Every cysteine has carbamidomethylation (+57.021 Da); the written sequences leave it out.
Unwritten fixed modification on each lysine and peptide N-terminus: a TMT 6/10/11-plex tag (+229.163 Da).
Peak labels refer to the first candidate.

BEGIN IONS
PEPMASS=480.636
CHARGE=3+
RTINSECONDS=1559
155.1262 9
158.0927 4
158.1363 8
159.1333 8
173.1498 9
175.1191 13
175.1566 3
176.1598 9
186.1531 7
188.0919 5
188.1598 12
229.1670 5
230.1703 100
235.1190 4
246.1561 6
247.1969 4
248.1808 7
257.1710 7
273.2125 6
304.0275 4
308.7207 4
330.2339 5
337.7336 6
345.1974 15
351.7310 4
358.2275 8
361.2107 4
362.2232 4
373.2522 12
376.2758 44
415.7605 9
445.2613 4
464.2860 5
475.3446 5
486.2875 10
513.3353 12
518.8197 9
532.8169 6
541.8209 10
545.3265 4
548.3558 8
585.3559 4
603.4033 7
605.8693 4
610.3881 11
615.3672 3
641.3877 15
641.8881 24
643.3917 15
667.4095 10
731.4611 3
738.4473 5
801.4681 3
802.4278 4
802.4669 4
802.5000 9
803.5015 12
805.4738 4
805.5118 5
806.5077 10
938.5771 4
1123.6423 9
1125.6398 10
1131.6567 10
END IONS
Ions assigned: tag ion = 230.17 | y2++ = 257.17 | b1 = 345.20 | b2++ = 351.73 | y5-NH3++ = 361.21 | y1 = 376.28 | b4++ = 415.76 | b5++ = 464.29 | y2 = 513.34 | b6++ = 532.82 | y6++ = 548.36 | y3 = 610.39 | y4 = 667.41 | y5 = 738.45
Candidate: DKAGPHK
Confidence: 99%
Modifications: only the fixed ones
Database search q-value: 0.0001
Order not shown by the fragments: none

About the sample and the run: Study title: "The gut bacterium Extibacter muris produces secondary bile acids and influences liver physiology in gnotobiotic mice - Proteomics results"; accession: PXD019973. The sample was sourced from Mus musculus. Recorded for this sample: material: liver. Protein cleavage by trypsin. Tandem mass spectra were obtained on Q Exactive HF.